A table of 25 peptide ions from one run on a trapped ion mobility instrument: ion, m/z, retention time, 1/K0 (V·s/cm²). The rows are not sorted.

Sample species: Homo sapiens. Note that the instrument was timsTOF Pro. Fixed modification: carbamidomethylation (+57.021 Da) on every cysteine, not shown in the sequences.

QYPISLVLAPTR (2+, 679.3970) RT 73.1 min; 1/K0 = 0.975
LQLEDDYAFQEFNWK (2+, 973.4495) RT 84.9 min; 1/K0 = 1.143
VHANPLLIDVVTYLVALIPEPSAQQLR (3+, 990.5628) RT 114.5 min; 1/K0 = 1.068
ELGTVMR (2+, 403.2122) RT 28.7 min; 1/K0 = 0.773
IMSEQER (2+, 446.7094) RT 24.0 min; 1/K0 = 0.837
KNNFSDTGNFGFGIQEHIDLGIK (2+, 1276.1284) RT 73.4 min; 1/K0 = 1.319
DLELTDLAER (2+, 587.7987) RT 63.1 min; 1/K0 = 0.885
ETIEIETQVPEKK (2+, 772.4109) RT 39.0 min; 1/K0 = 1.082
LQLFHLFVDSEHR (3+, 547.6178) RT 67.8 min; 1/K0 = 0.817
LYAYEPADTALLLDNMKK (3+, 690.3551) RT 73.3 min; 1/K0 = 0.992
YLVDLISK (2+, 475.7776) RT 61.1 min; 1/K0 = 0.835
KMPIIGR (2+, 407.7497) RT 30.7 min; 1/K0 = 0.768
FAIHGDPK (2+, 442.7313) RT 20.7 min; 1/K0 = 0.791
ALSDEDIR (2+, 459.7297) RT 27.6 min; 1/K0 = 0.805
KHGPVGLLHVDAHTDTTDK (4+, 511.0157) RT 27.8 min; 1/K0 = 0.832
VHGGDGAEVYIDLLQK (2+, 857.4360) RT 63.6 min; 1/K0 = 1.083
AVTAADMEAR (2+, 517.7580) RT 26.6 min; 1/K0 = 0.852
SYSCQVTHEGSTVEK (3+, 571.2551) RT 23.3 min; 1/K0 = 0.860
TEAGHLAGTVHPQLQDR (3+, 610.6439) RT 31.1 min; 1/K0 = 0.909
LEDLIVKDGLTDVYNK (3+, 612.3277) RT 64.1 min; 1/K0 = 0.869
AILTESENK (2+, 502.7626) RT 22.8 min; 1/K0 = 0.839
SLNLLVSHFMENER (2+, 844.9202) RT 70.2 min; 1/K0 = 1.121
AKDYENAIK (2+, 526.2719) RT 17.7 min; 1/K0 = 0.874
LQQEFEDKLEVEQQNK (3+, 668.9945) RT 43.3 min; 1/K0 = 0.890
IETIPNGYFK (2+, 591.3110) RT 42.4 min; 1/K0 = 0.904